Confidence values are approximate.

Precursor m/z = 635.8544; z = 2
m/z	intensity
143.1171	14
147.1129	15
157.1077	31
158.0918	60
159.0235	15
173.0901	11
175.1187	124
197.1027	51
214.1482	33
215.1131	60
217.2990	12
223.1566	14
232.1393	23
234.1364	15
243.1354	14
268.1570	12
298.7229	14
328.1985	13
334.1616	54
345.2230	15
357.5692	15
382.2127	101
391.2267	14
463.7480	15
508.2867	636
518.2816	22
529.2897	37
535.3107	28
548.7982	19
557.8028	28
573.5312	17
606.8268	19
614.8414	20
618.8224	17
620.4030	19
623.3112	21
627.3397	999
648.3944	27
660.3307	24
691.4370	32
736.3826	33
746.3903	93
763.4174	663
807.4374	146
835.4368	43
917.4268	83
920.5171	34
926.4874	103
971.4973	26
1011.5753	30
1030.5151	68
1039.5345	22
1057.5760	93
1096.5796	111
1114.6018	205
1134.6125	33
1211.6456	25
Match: RGHIALDYLGR (99%)
Chemical formula: C56H91N19O15; Calculated monoisotopic mass: 1269.6942 Da; Precursor error: +0.0 ppm; Matched intensity: 85%; Bonds covered: 10 of 10; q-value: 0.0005; Measured neutral mass: 1269.694 Da; Order not fixed by the main ion series: none
Fragment assignments: 175.12 is y1; 232.14 is y2; 345.22 is y3; 508.29 is y4; 623.31 is y5; 807.44 is y7; 920.52 is y8; 1057.58 is y9; 529.29 is y9(2+); 1114.60 is y10; 557.80 is y10(2+); 535.31 is b5; 268.16 is b5(2+); 648.39 is b6; 763.42 is b7; 382.21 is b7(2+); 926.49 is b8; 463.75 is b8(2+); 1096.58 is b10; 548.80 is b10(2+); 157.11 is y1-H2O; 158.09 is y1-NH3; 215.11 is y2-NH3; 328.20 is y3-NH3; 197.10 is b2-NH3; 334.16 is b3-NH3; 518.28 is b5-NH3; 746.39 is b7-NH3; 627.34 is prec-NH3(2+)

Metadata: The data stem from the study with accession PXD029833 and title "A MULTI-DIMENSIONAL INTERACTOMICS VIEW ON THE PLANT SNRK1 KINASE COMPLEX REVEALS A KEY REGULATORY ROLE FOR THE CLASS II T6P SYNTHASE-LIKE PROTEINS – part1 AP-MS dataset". The sample derives from Arabidopsis thaliana. Peptides were generated by digestion with trypsin.